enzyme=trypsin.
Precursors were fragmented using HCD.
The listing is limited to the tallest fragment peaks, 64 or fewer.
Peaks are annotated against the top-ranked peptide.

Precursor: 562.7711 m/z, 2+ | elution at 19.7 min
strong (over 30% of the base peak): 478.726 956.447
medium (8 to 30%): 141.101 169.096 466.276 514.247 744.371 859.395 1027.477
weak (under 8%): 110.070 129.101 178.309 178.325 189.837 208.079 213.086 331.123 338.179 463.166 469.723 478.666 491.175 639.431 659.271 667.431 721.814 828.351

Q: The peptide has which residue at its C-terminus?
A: The residue is lysine (K).

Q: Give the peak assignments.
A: 466.276 y3 +YRK | 744.371 y5 +YD | 859.395 y6 +D | 956.447 y7 +P | 478.726 y7++ | 1027.477 y8 +A | 514.247 y8++ | 169.096 b2 +PA | 659.271 b6 | 129.101 y1-H2O | 469.723 y7-H2O++ | 141.101 a2 | 213.086 int(PD) | 491.175 int(PDYD)

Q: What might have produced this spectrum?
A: PAPDYDYRK
Probability correct: 99%

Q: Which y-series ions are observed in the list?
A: y3, y5, y6, y7 and y8.

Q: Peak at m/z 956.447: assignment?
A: m/z 956.447 = y7; the last 7 residues (PDYDYRK), charge 1+.

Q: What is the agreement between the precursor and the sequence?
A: Theory gives m/z 562.7722; the error is then -1.9 ppm.

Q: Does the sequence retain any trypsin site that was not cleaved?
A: missed=1; after R8.